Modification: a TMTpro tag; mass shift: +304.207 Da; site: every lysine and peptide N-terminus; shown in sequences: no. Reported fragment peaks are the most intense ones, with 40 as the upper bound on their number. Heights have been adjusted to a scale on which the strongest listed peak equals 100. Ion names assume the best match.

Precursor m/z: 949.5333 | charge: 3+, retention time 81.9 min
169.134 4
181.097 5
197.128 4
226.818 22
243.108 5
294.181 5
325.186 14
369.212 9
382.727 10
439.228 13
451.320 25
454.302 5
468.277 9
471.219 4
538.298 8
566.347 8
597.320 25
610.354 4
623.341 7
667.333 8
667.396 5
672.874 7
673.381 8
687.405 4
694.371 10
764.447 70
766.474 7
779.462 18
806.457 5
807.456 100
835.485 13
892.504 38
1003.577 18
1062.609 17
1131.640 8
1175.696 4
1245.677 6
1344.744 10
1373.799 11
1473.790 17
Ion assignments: 451.320 [y1] | 566.347 [y2] | 667.396 [y3] | 764.447 [y4] | 382.727 [y4^2] | 835.485 [y5] | 892.504 [y6] | 1062.609 [y8] | 1175.696 [y9] | 1373.799 [y11] | 687.405 [y11^2] | 468.277 [b1] | 597.320 [b2] | 694.371 [b3] | 807.456 [b4] | 1003.577 [b6] | 1131.640 [b7] | 1245.677 [b8] | 1344.744 [b9] | 1473.790 [b10] | 779.462 [a4] | 169.134 [int(PV-CO)] | 197.128 [int(PV)] | 243.108 [int(QN)] | 325.186 [int(PVQ)] | 369.212 [int(PTLG)] | 439.228 [int(PVQN)] | 471.219 [int(QNVE)] | 538.298 [int(PVQNV)]
First choice: YEPIPVQNVEPTLGIGAPTDK
Assignment confidence: 99%
Modified residues: only the fixed ones
Calculated monoisotopic mass: 2845.5723 Da
Precursor error: +2.0 ppm
Backbone bonds with an ion: 17 of 20
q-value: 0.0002
Precursor neutral mass: 2845.578 Da

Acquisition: Digestion enzyme: trypsin. MS instrument: Orbitrap Fusion Lumos.